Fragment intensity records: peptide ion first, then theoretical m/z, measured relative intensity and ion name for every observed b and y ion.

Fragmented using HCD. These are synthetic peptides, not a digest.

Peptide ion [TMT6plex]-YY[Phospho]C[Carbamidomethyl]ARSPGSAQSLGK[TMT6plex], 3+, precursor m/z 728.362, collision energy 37
m/z: 376.276, intensity: 31, id: y1
m/z: 393.234, intensity: 20, id: b1
m/z: 433.297, intensity: 100, id: y2
m/z: 512.220, intensity: 87, id: b5^2
m/z: 537.311, intensity: 14, id: y9^2
m/z: 546.381, intensity: 42, id: y3
m/z: 555.736, intensity: 26, id: b6^2
m/z: 580.827, intensity: 4, id: y10^2
m/z: 604.262, intensity: 4, id: b7^2
m/z: 632.773, intensity: 11, id: b8^2
m/z: 633.413, intensity: 69, id: y4
m/z: 636.263, intensity: 9, id: b2
m/z: 658.878, intensity: 14, id: y11^2
m/z: 676.289, intensity: 6, id: b9^2
m/z: 694.396, intensity: 8, id: y12^2
m/z: 711.807, intensity: 9, id: b10^2
m/z: 761.472, intensity: 23, id: y5
m/z: 774.412, intensity: 8, id: y13^2
m/z: 775.837, intensity: 18, id: b11^2
m/z: 796.294, intensity: 11, id: b3
m/z: 819.353, intensity: 7, id: b12^2
m/z: 832.509, intensity: 18, id: y6
m/z: 867.331, intensity: 13, id: b4
m/z: 875.895, intensity: 3, id: b13^2
m/z: 895.927, intensity: 10, id: y14^2
m/z: 904.405, intensity: 7, id: b14^2
m/z: 919.541, intensity: 9, id: y7
m/z: 976.562, intensity: 9, id: y8
m/z: 1023.432, intensity: 5, id: b5
m/z: 1073.615, intensity: 35, id: y9
m/z: 1110.464, intensity: 2, id: b6
m/z: 1160.647, intensity: 18, id: y10

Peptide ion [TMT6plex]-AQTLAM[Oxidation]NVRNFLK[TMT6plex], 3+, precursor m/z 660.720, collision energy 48
m/z: 301.207, intensity: 54, id: b1
m/z: 376.276, intensity: 100, id: y1
m/z: 429.266, intensity: 51, id: b2
m/z: 489.360, intensity: 40, id: y2
m/z: 503.324, intensity: 5, id: y6^2
m/z: 530.314, intensity: 58, id: b3
m/z: 560.345, intensity: 6, id: y7^2
m/z: 636.428, intensity: 12, id: y3
m/z: 643.398, intensity: 38, id: b4
m/z: 714.435, intensity: 35, id: b5
m/z: 750.471, intensity: 16, id: y4
m/z: 840.477, intensity: 6, id: y12^2

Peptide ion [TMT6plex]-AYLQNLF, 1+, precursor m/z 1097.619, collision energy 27
m/z: 301.207, intensity: 25, id: b1
m/z: 464.271, intensity: 54, id: b2
m/z: 521.272, intensity: 2, id: y4
m/z: 577.355, intensity: 69, id: b3
m/z: 705.413, intensity: 67, id: b4
m/z: 797.419, intensity: 2, id: y6
m/z: 819.456, intensity: 76, id: b5
m/z: 932.540, intensity: 100, id: b6

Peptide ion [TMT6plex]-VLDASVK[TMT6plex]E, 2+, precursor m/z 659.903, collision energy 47
m/z: 329.239, intensity: 76, id: b1
m/z: 442.323, intensity: 19, id: b2
m/z: 505.318, intensity: 32, id: y2
m/z: 557.350, intensity: 100, id: b3
m/z: 604.387, intensity: 10, id: y3
m/z: 628.387, intensity: 27, id: b4
m/z: 691.419, intensity: 10, id: y4
m/z: 715.419, intensity: 32, id: b5
m/z: 762.456, intensity: 17, id: y5
m/z: 814.487, intensity: 5, id: b6
m/z: 877.483, intensity: 5, id: y6
m/z: 990.567, intensity: 6, id: y7

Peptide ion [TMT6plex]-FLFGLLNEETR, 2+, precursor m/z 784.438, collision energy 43
m/z: 175.119, intensity: 51, id: y1
m/z: 276.167, intensity: 82, id: y2
m/z: 377.239, intensity: 100, id: b1
m/z: 405.209, intensity: 19, id: y3
m/z: 490.323, intensity: 52, id: b2
m/z: 534.252, intensity: 7, id: y4
m/z: 637.391, intensity: 26, id: b3
m/z: 648.295, intensity: 9, id: y5
m/z: 694.413, intensity: 71, id: b4
m/z: 761.379, intensity: 7, id: y6
m/z: 807.497, intensity: 46, id: b5
m/z: 874.463, intensity: 6, id: y7
m/z: 920.581, intensity: 10, id: b6
m/z: 931.484, intensity: 22, id: y8
m/z: 1034.624, intensity: 8, id: b7
m/z: 1078.553, intensity: 20, id: y9
m/z: 1163.666, intensity: 3, id: b8
m/z: 1191.637, intensity: 15, id: y10
m/z: 1292.709, intensity: 2, id: b9

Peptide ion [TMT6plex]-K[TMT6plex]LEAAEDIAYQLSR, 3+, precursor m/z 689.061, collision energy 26
m/z: 175.119, intensity: 12, id: y1
m/z: 262.151, intensity: 3, id: y2
m/z: 294.218, intensity: 7, id: b1^2
m/z: 350.760, intensity: 9, id: b2^2
m/z: 375.235, intensity: 5, id: y3
m/z: 415.281, intensity: 44, id: b3^2
m/z: 450.800, intensity: 22, id: b4^2
m/z: 486.318, intensity: 22, id: b5^2
m/z: 503.294, intensity: 5, id: y4
m/z: 550.839, intensity: 30, id: b6^2
m/z: 608.353, intensity: 100, id: b7^2
m/z: 664.895, intensity: 37, id: b8^2
m/z: 666.357, intensity: 15, id: y5
m/z: 700.414, intensity: 40, id: b9^2
m/z: 737.394, intensity: 22, id: y6
m/z: 781.945, intensity: 11, id: b10^2
m/z: 845.974, intensity: 15, id: b11^2
m/z: 850.478, intensity: 26, id: y7
m/z: 902.516, intensity: 7, id: b12^2
m/z: 946.032, intensity: 7, id: b13^2
m/z: 965.505, intensity: 10, id: y8
m/z: 1094.548, intensity: 6, id: y9
m/z: 1236.622, intensity: 9, id: y11

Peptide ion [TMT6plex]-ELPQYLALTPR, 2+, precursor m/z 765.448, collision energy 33
m/z: 175.119, intensity: 8, id: y1
m/z: 272.172, intensity: 19, id: y2
m/z: 359.213, intensity: 100, id: b1
m/z: 373.219, intensity: 8, id: y3
m/z: 472.297, intensity: 93, id: b2
m/z: 486.303, intensity: 4, id: y4
m/z: 529.803, intensity: 5, id: y9^2
m/z: 557.341, intensity: 8, id: y5
m/z: 569.350, intensity: 2, id: b3
m/z: 586.345, intensity: 2, id: y10^2
m/z: 670.425, intensity: 7, id: y6
m/z: 697.408, intensity: 16, id: b4
m/z: 833.488, intensity: 7, id: y7
m/z: 860.472, intensity: 16, id: b5
m/z: 961.547, intensity: 3, id: y8
m/z: 973.556, intensity: 9, id: b6
m/z: 1044.593, intensity: 12, id: b7
m/z: 1058.599, intensity: 62, id: y9
m/z: 1157.677, intensity: 7, id: b8
m/z: 1171.683, intensity: 17, id: y10
m/z: 1258.724, intensity: 4, id: b9

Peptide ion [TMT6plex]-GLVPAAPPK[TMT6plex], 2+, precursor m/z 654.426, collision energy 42
m/z: 287.192, intensity: 42, id: b1
m/z: 376.276, intensity: 55, id: y1
m/z: 400.276, intensity: 100, id: b2
m/z: 473.328, intensity: 29, id: y2
m/z: 499.344, intensity: 46, id: b3
m/z: 570.381, intensity: 50, id: y3
m/z: 596.397, intensity: 2, id: b4
m/z: 641.418, intensity: 8, id: y4
m/z: 667.434, intensity: 12, id: b5
m/z: 712.456, intensity: 1, id: y5
m/z: 738.471, intensity: 7, id: b6
m/z: 809.508, intensity: 10, id: y6

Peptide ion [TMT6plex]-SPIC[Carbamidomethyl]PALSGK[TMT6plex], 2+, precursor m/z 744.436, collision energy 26
m/z: 317.202, intensity: 100, id: b1
m/z: 376.276, intensity: 11, id: y1
m/z: 433.297, intensity: 22, id: y2
m/z: 481.271, intensity: 11, id: y7^2
m/z: 520.329, intensity: 33, id: y3
m/z: 527.339, intensity: 33, id: b3
m/z: 586.339, intensity: 33, id: y9^2
m/z: 633.413, intensity: 11, id: y4
m/z: 687.370, intensity: 56, id: b4
m/z: 801.503, intensity: 78, id: y6
m/z: 961.534, intensity: 33, id: y7
m/z: 968.544, intensity: 22, id: b7
m/z: 1171.671, intensity: 78, id: y9

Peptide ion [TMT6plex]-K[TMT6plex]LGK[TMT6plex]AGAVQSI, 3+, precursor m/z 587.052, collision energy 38
m/z: 132.102, intensity: 34, id: y1
m/z: 219.134, intensity: 45, id: y2
m/z: 294.218, intensity: 14, id: b1^2
m/z: 347.193, intensity: 7, id: y3
m/z: 350.760, intensity: 9, id: b2^2
m/z: 379.270, intensity: 5, id: b3^2
m/z: 557.899, intensity: 11, id: b4^2
m/z: 593.418, intensity: 11, id: b5^2
m/z: 621.929, intensity: 25, id: b6^2
m/z: 657.447, intensity: 100, id: b7^2
m/z: 700.512, intensity: 2, id: b2
m/z: 706.981, intensity: 73, id: b8^2
m/z: 771.011, intensity: 52, id: b9^2
m/z: 814.527, intensity: 9, id: b10^2
m/z: 1059.636, intensity: 2, id: y9

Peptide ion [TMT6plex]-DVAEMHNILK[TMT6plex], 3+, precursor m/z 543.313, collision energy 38
m/z: 345.197, intensity: 10, id: b1
m/z: 376.276, intensity: 59, id: y1
m/z: 427.276, intensity: 8, id: y5^2
m/z: 444.266, intensity: 13, id: b2
m/z: 456.726, intensity: 33, id: b6^2
m/z: 489.360, intensity: 80, id: y2
m/z: 492.797, intensity: 2, id: y6^2
m/z: 513.747, intensity: 49, id: b7^2
m/z: 515.303, intensity: 25, id: b3
m/z: 570.289, intensity: 5, id: b8^2
m/z: 602.444, intensity: 35, id: y3
m/z: 644.345, intensity: 100, id: b4
m/z: 716.487, intensity: 44, id: y4
m/z: 775.386, intensity: 75, id: b5
m/z: 853.546, intensity: 3, id: y5
m/z: 912.445, intensity: 2, id: b6

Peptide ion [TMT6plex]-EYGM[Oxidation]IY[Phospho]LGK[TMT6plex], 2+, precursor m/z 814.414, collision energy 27
m/z: 359.213, intensity: 100, id: b1
m/z: 376.276, intensity: 46, id: y1
m/z: 433.297, intensity: 43, id: y2
m/z: 522.276, intensity: 68, id: b2
m/z: 546.381, intensity: 24, id: y3
m/z: 579.298, intensity: 25, id: b3
m/z: 635.311, intensity: 13, id: y8^2
m/z: 726.333, intensity: 26, id: b4
m/z: 789.411, intensity: 39, id: y4
m/z: 839.417, intensity: 21, id: b5
m/z: 902.495, intensity: 25, id: y5
m/z: 1049.530, intensity: 11, id: y6
m/z: 1082.447, intensity: 9, id: b6
m/z: 1106.552, intensity: 26, id: y7
m/z: 1195.531, intensity: 11, id: b7
m/z: 1252.552, intensity: 7, id: b8
m/z: 1269.615, intensity: 28, id: y8

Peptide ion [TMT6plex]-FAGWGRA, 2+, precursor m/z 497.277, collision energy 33
m/z: 246.156, intensity: 4, id: y2
m/z: 303.178, intensity: 7, id: y3
m/z: 377.239, intensity: 48, id: b1
m/z: 448.276, intensity: 41, id: b2
m/z: 452.753, intensity: 74, id: b6^2
m/z: 489.257, intensity: 18, id: y4
m/z: 505.297, intensity: 100, id: b3
m/z: 546.278, intensity: 35, id: y5
m/z: 617.315, intensity: 63, id: y6
m/z: 691.377, intensity: 63, id: b4
m/z: 748.398, intensity: 54, id: b5

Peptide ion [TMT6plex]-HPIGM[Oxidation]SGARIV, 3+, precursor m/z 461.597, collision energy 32
m/z: 118.086, intensity: 1, id: y1
m/z: 184.118, intensity: 4, id: b1^2
m/z: 231.170, intensity: 2, id: y2
m/z: 232.645, intensity: 6, id: b2^2
m/z: 289.187, intensity: 5, id: b3^2
m/z: 317.697, intensity: 21, id: b4^2
m/z: 367.229, intensity: 100, id: b1
m/z: 375.202, intensity: 2, id: y7^2
m/z: 387.271, intensity: 2, id: y3
m/z: 391.215, intensity: 8, id: b5^2
m/z: 434.731, intensity: 1, id: b6^2
m/z: 458.309, intensity: 4, id: y4
m/z: 464.282, intensity: 5, id: b2
m/z: 508.781, intensity: 7, id: y10^2
m/z: 515.330, intensity: 17, id: y5
m/z: 576.811, intensity: 1, id: b9^2
m/z: 577.366, intensity: 8, id: b3
m/z: 602.362, intensity: 33, id: y6
m/z: 634.387, intensity: 7, id: b4
m/z: 749.397, intensity: 4, id: y7
m/z: 806.419, intensity: 25, id: y8
m/z: 919.503, intensity: 2, id: y9